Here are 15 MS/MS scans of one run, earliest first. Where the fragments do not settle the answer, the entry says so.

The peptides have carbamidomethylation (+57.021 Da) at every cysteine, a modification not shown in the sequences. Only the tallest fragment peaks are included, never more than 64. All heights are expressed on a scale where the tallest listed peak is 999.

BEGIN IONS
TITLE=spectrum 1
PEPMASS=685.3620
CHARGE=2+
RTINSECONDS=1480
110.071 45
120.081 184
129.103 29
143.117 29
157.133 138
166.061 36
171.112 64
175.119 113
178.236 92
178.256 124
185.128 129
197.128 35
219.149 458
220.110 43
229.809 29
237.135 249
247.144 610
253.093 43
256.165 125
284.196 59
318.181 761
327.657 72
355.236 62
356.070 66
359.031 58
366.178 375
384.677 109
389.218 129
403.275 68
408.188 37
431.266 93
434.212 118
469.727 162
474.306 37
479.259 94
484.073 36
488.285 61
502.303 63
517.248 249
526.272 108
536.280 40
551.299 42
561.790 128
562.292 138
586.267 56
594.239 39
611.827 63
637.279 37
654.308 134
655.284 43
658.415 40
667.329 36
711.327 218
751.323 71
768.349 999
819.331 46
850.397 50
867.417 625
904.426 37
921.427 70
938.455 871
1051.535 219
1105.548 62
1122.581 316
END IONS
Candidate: FVAIAVGGHGGNNR picked at isotope +1 [almost certain, 99%]
PTMs: none
Peak annotations:
ion	m/z
y8+	768.349
y10+	938.455
b3+	318.181
y9+	867.417
b2+	247.144
a2+	219.149
y12+	1122.581
y5+	517.248
y11+	1051.535
y7+	711.327
F immonium	120.081
y10++	469.727
internal AI-CO	157.133
y12++ isotope	562.292
y6+	654.308
internal AI	185.128
y12++	561.790
internal AIA	256.165
y9++	434.212
y1+	175.119
y8++	384.677
y11++	526.272
b4+	431.266
y8-NH3+	751.323
y10-NH3+	921.427
internal VA	171.112
b5+	502.303
internal VAIA	355.236
y12-NH3+	1105.548
internal VAI	284.196
y9-NH3+	850.397
H immonium	110.071
a5+	474.306
y6-NH3+	637.279
internal VA-CO	143.117

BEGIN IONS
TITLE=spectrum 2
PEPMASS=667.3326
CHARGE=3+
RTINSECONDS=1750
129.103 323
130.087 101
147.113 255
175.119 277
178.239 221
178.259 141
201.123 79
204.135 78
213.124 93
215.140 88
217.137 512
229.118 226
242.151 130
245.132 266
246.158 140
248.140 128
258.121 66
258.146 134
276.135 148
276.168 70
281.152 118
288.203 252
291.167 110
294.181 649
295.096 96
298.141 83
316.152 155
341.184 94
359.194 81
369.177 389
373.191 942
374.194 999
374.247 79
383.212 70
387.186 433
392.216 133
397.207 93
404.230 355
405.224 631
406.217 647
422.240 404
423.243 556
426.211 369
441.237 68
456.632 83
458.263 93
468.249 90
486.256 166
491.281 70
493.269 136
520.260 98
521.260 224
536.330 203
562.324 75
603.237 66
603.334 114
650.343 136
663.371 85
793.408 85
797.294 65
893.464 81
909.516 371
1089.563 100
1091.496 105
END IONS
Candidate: PWRPAGQAGGEETTAVTSGK [highly likely, 90%]
PTMs: none
Mass error: +0.0 ppm
Peak annotations:
ion	m/z
y8-NH3++	374.194
y1-H2O+	129.103
y1+	147.113
y4+	392.216
y3+	291.167
y1-NH3+	130.087
b4-NH3+	520.260
b7++	397.207
y7+	663.371
b7+	793.408
y9+	893.464
y2+	204.135
y6+	562.324
y5+	491.281

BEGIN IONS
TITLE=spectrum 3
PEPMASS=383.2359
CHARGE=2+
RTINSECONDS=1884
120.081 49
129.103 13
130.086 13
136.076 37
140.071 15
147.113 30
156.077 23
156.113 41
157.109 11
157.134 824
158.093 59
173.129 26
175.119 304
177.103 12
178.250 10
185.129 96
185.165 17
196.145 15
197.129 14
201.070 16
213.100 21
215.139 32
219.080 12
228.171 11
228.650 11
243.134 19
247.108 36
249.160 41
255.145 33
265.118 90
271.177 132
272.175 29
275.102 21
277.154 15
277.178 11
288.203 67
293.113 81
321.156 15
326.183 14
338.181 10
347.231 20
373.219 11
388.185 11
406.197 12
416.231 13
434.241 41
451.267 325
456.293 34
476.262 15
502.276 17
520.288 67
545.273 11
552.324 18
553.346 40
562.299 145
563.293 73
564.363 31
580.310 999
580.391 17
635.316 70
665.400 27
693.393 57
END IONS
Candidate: none found

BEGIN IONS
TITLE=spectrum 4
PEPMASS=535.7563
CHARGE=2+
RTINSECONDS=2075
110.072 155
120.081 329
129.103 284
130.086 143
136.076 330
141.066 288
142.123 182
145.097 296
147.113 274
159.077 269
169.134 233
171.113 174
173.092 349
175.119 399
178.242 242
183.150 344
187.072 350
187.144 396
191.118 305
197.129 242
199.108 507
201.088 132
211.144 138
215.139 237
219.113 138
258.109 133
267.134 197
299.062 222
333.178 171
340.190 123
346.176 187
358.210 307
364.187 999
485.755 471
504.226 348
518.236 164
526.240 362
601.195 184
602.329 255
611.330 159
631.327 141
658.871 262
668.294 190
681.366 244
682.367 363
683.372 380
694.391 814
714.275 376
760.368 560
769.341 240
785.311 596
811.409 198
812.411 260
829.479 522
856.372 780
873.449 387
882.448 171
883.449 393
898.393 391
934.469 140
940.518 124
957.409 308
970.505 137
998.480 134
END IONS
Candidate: LTSTMMQMK [highly likely, 90%]
PTMs: none
Mass error: +1.0 ppm
Peak annotations:
ion	m/z
y7+	856.372
a2+	187.144
y1-H2O+	129.103
y1+	147.113
b2-H2O+	197.129
y6+	769.341
b2+	215.139
y5+	668.294
y1-NH3+	130.086

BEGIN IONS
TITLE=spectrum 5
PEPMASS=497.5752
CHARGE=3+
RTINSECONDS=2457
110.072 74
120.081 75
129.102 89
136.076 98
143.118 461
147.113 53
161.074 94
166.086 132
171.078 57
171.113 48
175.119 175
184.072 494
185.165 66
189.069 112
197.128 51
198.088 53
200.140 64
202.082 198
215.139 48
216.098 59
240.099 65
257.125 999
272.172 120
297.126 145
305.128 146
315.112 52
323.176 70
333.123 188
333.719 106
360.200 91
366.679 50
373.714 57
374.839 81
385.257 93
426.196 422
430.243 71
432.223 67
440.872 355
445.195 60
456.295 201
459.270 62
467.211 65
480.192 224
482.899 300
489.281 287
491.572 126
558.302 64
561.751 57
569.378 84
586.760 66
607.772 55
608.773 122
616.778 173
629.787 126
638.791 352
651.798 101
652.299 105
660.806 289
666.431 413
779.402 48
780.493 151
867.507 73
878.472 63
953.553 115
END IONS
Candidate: GIPTHFIEQTGPR with a calcium ion in place of two protons (+37.947 Da) (unlocalised) [about even, 50%]
Peak annotations:
ion	m/z
a2+	143.118
y11+++	440.872
y11++	660.806
y1+	175.119
precursor-H2O+++	491.572
y2+	272.172
y11-NH3++	652.299
y11-H2O++	651.798
F immonium	120.081
H immonium	110.072
y4+	430.243
b8++	467.211
y5+	558.302
y9++	561.751
b2+	171.113

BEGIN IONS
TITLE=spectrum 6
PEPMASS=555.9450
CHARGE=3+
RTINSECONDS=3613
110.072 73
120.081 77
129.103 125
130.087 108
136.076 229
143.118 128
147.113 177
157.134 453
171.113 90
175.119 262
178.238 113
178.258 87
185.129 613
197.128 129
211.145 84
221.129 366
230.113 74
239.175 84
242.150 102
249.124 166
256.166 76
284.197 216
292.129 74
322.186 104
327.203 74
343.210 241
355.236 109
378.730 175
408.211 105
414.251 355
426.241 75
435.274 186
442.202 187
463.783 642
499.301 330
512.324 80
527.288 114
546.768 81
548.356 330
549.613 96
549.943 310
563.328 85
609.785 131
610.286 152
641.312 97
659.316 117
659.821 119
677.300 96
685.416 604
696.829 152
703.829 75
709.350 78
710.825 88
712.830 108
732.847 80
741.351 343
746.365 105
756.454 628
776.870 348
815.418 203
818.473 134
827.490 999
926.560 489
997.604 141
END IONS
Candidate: LAAELIDAANNTGGAVK with a potassium ion in place of a proton (+37.956 Da) (unlocalised) [less likely, 35%]
Peak annotations:
ion	m/z
b2+	185.129
a2+	157.134
y16++	776.870
y15++	741.351
precursor-H2O+++	549.943
y1+	147.113
y14-H2O++	696.829
y1-H2O+	129.103
y1-NH3+	130.087
y13++	641.312
y15-NH3++	732.847
b3+	256.166

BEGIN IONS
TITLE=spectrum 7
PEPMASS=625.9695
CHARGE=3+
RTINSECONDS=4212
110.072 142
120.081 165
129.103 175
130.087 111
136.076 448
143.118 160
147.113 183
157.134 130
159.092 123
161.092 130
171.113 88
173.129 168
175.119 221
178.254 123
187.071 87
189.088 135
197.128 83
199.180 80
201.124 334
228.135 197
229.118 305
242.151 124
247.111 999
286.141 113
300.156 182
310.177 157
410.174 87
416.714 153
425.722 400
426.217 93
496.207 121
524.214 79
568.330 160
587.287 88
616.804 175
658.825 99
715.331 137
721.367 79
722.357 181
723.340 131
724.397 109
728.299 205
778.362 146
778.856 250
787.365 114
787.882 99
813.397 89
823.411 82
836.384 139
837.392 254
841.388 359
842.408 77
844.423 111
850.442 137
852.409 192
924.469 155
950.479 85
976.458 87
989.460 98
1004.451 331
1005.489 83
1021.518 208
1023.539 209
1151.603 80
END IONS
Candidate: TSIQEVLDHHFEEYK picked at isotope +1 [almost certain, 99%]
PTMs: none
Peak annotations:
ion	m/z
Y immonium	136.076
y12-NH3++	778.856
y1+	147.113
y1-H2O+	129.103
F immonium	120.081
y2+	310.177
y12-H2O++	778.362
H immonium	110.072
y5+	715.331
b2+	189.088
y11++	723.340
a2+	161.092
y12++	787.365
y1-NH3+	130.087
y10++	658.825
y7+	989.460
b9-H2O+	1005.489

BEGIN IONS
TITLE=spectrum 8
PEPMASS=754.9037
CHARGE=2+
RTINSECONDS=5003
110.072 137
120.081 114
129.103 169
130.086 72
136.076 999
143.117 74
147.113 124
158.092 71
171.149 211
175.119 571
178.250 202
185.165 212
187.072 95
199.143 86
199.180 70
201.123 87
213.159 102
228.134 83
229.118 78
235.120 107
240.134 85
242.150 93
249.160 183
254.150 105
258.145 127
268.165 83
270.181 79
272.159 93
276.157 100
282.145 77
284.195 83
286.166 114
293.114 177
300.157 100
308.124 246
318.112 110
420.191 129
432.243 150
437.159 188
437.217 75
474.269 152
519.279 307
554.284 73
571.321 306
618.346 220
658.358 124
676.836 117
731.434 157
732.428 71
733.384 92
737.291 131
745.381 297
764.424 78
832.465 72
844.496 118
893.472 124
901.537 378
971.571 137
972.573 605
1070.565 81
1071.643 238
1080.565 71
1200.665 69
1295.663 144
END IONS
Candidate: SGYEVAGLLVSGVEK picked at isotope +1 [almost certain, 99%]
PTMs: none
Protein match: DUF4020 domain-containing protein (Moth_0643, Q2RKR8)
Peak annotations:
ion	m/z
Y immonium	136.076
y10+	972.573
y9+	901.537
y5+	519.279
b3+	308.124
y11+	1071.643
y6+	618.346
b4+	437.159
y1-H2O+	129.103
y7+	731.434
y4+	432.243
y2-H2O+	258.145
y1+	147.113
y2+	276.157
internal EVA	300.157
internal AGL	242.150
internal VAG	228.134
internal GLL	284.195
internal EVA-H2O	282.145
y1-NH3+	130.086
y12+	1200.665

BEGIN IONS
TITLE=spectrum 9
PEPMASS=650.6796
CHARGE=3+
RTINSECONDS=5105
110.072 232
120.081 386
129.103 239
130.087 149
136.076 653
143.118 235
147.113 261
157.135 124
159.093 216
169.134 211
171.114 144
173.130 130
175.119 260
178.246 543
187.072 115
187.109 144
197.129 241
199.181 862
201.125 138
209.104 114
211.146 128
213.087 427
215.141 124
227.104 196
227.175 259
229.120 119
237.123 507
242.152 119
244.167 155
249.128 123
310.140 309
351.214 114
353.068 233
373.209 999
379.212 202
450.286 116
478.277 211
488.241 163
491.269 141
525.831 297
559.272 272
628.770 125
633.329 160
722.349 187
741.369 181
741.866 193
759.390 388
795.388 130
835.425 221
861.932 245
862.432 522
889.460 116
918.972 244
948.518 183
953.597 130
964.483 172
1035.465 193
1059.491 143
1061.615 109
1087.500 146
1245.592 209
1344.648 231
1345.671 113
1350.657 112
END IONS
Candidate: IIGLAHVEDLESIADPEK picked at isotope +1 [almost certain, 99%]
PTMs: none
Protein match: S-methyl-5-thioribose kinase (mtnK, A0A1J5JLA0)
Peak annotations:
ion	m/z
y3+	373.209
a2+	199.181
y16++ isotope	862.432
y7+	759.390
y5+	559.272
y1+	147.113
b2+	227.175
y16++	861.932
y1-H2O+	129.103
H immonium	110.072
y12+	1344.648
y11+	1245.592
internal GLAH	379.212
y13++ isotope	741.866
b9+	948.518
y13++	741.369
y4+	488.241
y1-NH3+	130.087
y3++	187.109
internal GLA	242.152
b10+	1061.615

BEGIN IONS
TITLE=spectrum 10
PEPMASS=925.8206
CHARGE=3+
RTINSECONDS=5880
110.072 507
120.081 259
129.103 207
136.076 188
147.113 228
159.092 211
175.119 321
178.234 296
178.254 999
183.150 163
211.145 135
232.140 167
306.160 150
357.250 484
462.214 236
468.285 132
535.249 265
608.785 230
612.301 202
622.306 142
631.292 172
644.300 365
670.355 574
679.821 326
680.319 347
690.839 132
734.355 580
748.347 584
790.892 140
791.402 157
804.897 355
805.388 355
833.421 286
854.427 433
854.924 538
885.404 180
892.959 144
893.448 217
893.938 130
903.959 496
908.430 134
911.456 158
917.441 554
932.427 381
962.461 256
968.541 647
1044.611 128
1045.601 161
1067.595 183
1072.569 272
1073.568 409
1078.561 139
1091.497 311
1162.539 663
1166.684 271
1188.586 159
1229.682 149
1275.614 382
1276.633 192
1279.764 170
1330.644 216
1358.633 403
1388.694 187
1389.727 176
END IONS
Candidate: DFRPDAVMHFAAHIVVPESVAQPLK picked at isotope +1 [almost certain, 99%]
PTMs: none
Peak annotations:
ion	m/z
y9+	968.541
b13++	748.347
b15++ isotope	854.924
H immonium	110.072
b16++	903.959
y3+	357.250
b15++	854.427
b12+	1358.633
b8+	932.427
b11++	644.300
b14++	804.897
b12++ isotope	680.319
b12++	679.821
y11+	1166.684
b9++	535.249
F immonium	120.081
b10++	608.785
y1+	147.113
a12+	1330.644
y1-H2O+	129.103
internal PESVAQ	612.301
b5+	631.292
y12+	1279.764
y4-NH3+	468.285

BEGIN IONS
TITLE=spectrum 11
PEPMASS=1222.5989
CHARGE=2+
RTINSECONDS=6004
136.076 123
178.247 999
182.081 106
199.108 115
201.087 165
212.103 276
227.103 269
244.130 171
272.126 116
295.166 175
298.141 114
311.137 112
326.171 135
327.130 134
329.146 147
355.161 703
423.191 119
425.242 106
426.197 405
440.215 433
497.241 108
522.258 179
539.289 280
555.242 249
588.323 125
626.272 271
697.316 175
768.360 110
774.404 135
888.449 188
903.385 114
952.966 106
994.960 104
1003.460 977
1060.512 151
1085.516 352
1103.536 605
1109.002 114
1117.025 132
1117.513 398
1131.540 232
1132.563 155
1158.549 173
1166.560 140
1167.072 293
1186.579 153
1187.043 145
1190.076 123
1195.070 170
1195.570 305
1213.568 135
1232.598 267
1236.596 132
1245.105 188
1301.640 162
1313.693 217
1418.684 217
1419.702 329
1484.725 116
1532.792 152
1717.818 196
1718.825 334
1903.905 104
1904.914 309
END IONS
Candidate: NPDLVWGELWTKPGWANESSR picked at isotope +2 [highly likely, 90%]
PTMs: none
Peak annotations:
ion	m/z
y9+	1003.460
b4+	440.215
y15+ isotope	1718.825
y16+ isotope	1904.914
b5+	539.289
b2+	212.103
y11+	1232.598
y10+	1131.540
y12+	1418.684
y15+	1717.818
b5-NH3+	522.258
internal PDL	326.171
b3+	327.130
b4-NH3+	423.191
internal PDLV	425.242
y16+	1903.905

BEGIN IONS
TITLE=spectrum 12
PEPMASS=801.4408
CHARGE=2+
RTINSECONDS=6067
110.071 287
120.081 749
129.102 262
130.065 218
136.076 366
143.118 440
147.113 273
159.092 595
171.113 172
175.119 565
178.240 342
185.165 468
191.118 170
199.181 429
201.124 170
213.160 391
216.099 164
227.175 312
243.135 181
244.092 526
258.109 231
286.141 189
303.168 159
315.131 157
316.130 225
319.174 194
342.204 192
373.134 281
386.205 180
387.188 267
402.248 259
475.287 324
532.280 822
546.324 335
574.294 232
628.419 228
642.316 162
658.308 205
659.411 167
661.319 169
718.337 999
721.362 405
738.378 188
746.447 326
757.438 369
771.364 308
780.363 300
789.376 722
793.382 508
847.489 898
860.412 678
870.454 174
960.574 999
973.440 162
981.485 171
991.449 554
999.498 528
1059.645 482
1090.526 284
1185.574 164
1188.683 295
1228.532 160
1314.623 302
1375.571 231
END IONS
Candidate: GIDQEVITSIASQIK [almost certain, 99%]
PTMs: none
Mass error: -0.1 ppm
Peak annotations:
ion	m/z
y9+	960.574
y8+	847.489
y10+	1059.645
a2+	143.118
y5+	546.324
y7+	746.447
y4+	475.287
y11+	1188.683
internal DQE	373.134
y1+	147.113
y1-H2O+	129.102
internal EVI	342.204
b3+	286.141
b7-NH3+	738.378
b2+	171.113
y6+	659.411
b6+	642.316

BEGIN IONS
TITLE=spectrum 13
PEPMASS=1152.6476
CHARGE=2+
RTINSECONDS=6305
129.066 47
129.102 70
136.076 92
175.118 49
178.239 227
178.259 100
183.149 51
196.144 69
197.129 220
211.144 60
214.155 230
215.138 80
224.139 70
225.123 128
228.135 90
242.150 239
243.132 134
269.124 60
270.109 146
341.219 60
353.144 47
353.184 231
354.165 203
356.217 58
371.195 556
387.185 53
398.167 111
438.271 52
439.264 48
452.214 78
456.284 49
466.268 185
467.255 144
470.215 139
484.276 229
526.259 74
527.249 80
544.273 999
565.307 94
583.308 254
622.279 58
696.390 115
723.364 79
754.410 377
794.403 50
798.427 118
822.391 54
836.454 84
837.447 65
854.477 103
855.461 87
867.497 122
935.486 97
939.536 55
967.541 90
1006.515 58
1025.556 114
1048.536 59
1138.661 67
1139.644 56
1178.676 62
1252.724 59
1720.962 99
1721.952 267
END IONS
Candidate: QIEIVPGDTVIISALPIPGNEK picked at isotope +1 [highly likely, 90%]
PTMs: none
Peak annotations:
ion	m/z
y5+	544.273
b3+	371.195
y7+	754.410
y17+ isotope	1721.952
internal PGDTVI	583.308
b2+	242.150
b3-H2O+	353.184
a2+	214.155
b4+	484.276
internal VP	197.129
b3-NH3+	354.165
b4-H2O+	466.268
internal PGD	270.109
b4-NH3+	467.255
internal IE	243.132
b2-NH3+	225.123
y8+	867.497
y10+	1025.556
internal PGNE	398.167
y17+	1720.962
b9-H2O+	935.486
internal IE-CO	215.138
y5-NH3+	527.249
y5-H2O+	526.259
y1-H2O+	129.102
b2-H2O+	224.139
y11+	1138.661
internal LP	211.144
internal PGN	269.124
internal IEI	356.217
internal LP-CO	183.149
a4+	456.284

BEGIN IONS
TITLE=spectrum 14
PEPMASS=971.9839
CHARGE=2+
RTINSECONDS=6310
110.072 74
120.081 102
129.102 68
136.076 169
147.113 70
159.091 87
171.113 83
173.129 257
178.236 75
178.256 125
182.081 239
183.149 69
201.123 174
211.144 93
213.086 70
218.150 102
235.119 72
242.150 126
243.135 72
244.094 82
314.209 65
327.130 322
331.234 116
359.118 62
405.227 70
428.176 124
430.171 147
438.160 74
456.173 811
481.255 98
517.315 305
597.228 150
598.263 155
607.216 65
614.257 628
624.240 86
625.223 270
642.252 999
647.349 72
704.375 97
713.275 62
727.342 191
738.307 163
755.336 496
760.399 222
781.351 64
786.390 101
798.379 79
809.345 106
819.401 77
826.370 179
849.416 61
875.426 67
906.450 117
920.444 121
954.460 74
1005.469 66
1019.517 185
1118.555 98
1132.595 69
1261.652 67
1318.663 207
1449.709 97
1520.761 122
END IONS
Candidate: SILEGDPHAVLEGMAIGAY [almost certain, 99%]
PTMs: none
Mass error: +1.4 ppm
Peak annotations:
ion	m/z
a2+	173.129
y1+	182.081
b13+	1318.663
b10+	1019.517
b2+	201.123
Y immonium	136.076
internal AIG	242.150
b15+	1520.761
b9+	920.444
y9-H2O+	906.450
b14+	1449.709
H immonium	110.072
internal PHAVLE	647.349
internal PHAV	405.227
b11+	1132.595
b12+	1261.652
b3+	314.209
b8+	849.416

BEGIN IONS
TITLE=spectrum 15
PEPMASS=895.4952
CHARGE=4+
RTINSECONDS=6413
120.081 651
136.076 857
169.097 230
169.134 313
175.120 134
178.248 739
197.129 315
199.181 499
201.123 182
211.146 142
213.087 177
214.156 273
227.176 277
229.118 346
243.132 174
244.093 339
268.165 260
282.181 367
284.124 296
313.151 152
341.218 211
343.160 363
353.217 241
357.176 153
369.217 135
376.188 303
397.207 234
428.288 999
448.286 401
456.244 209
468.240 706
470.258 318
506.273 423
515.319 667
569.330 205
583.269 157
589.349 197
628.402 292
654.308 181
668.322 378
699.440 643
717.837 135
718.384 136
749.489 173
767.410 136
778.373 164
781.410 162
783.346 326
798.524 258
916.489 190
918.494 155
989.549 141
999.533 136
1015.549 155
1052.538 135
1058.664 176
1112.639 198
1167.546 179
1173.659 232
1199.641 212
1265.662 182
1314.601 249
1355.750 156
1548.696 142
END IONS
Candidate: IINEVFEATVEPHLIQPTFILDYPVAISPLAK picked at isotope +1 [highly likely, 85%]
PTMs: none
Peak annotations:
ion	m/z
y4+	428.288
Y immonium	136.076
y5+	515.319
F immonium	120.081
y7+	699.440
a2+	199.181
y9++	448.286
internal PLA	282.181
internal NEV	343.160
b4+	470.258
internal EVF	376.188
y6+	628.402
b2+	227.176
internal PVA	268.165
y11+	1173.659
b3+	341.218
internal INEV	456.244
b5+	569.330
internal PHLIQ	589.349
b8+	916.489
y2-NH3+	201.123
internal INE	357.176
internal AISP	369.217

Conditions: organism=Moorella thermoacetica ATCC 39073. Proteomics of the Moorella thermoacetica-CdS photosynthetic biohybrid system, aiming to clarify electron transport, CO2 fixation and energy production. The digest was prepared with trypsin. Fragment spectra were generated by HCD and measured on Orbitrap Fusion Lumos.